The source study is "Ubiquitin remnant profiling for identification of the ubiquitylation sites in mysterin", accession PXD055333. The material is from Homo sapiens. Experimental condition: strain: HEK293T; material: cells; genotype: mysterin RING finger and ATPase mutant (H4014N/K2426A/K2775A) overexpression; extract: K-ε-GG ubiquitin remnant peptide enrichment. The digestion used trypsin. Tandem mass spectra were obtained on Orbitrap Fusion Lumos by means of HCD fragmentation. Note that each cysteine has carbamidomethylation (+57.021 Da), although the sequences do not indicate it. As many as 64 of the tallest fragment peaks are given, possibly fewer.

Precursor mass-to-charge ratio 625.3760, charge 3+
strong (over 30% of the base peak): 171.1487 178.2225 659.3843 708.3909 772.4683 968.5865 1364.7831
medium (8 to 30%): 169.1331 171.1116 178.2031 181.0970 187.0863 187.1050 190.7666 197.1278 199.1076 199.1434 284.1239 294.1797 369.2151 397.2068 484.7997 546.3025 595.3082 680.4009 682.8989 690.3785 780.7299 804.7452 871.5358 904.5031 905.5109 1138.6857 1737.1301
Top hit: VVPTLPEGLPVLLEK(gg)R
Estimated confidence: 0.99
Modified residues: a diglycine remnant of ubiquitin on K15
Calculated monoisotopic mass: 1873.1037 Da
Mass error: +1.3 ppm
Explained intensity: 63%
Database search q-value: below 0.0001
Source protein: Ubinuclein-2 (UBN2, Q6ZU65)
Precursor neutral mass: 1873.106 Da
Peak labels: 546.3025 (y3) | 659.3843 (y4) | 772.4683 (y5) | 871.5358 (y6) | 968.5865 (y7) | 484.7997 (y7^2) | 1138.6857 (y9) | 1364.7831 (y11) | 682.8989 (y11^2) | 199.1434 (b2) | 171.1487 (a2) | 169.1331 (int VP-28) | 171.1116 (int GL) | 181.0970 (int PT-18) | 197.1278 (int VP) | 199.1076 (int PT) | 284.1239 (int PEG) | 397.2068 (int LPEG) | 595.3082 (int PTLPEG)